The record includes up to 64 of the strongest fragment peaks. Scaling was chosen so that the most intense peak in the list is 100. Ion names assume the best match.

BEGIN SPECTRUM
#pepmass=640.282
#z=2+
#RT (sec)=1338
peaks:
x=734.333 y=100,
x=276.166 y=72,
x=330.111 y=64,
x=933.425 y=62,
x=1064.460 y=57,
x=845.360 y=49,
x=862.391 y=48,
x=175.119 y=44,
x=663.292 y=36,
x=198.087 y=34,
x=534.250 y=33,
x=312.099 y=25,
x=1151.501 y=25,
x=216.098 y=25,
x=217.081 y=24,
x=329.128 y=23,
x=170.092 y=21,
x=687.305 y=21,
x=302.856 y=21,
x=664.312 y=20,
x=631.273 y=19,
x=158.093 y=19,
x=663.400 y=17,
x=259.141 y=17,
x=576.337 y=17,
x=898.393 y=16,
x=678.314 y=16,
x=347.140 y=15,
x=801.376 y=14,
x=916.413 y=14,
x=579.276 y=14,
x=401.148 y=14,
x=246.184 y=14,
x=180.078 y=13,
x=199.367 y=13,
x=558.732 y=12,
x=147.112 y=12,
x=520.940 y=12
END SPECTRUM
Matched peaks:
| m/z | ion |
|---|---|
| 734.333 | y6 |
| 276.166 | y2 |
| 330.111 | b3-NH3 |
| 933.425 | y8 |
| 1064.460 | y9 |
| 845.360 | y7-NH3 |
| 862.391 | y7 |
| 175.119 | y1 |
| 663.292 | y5 |
| 198.087 | b2-H2O |
| 534.250 | y4 |
| 1151.501 | y10 |
| 216.098 | b2 |
| 329.128 | b3-H2O |
| 631.273 | parent-H2O++ |
| 158.093 | y1-NH3 |
| 259.141 | y2-NH3 |
| 347.140 | b3 |
| 916.413 | y8-NH3 |
| 401.148 | b4-NH3 |
Likeliest peptide: QSMAQAEEETR (confidence 99%)
PTMs: none
Formula: C49H82N16O22S
Calculated mass: 1278.5510 Da
Share of listed intensity explained: 72%
Cleavages seen: 9 of 10
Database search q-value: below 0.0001
Protein: RNA polymerase II elongation factor ELL (ELL, P55199)
Residues: 132-142
Taxon: Homo sapiens
Residues whose order the peaks leave open: none

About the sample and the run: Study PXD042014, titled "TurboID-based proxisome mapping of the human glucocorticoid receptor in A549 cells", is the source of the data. Sample from Homo sapiens. Protein digestion was performed with trypsin. These are HCD spectra acquired on Q Exactive HF.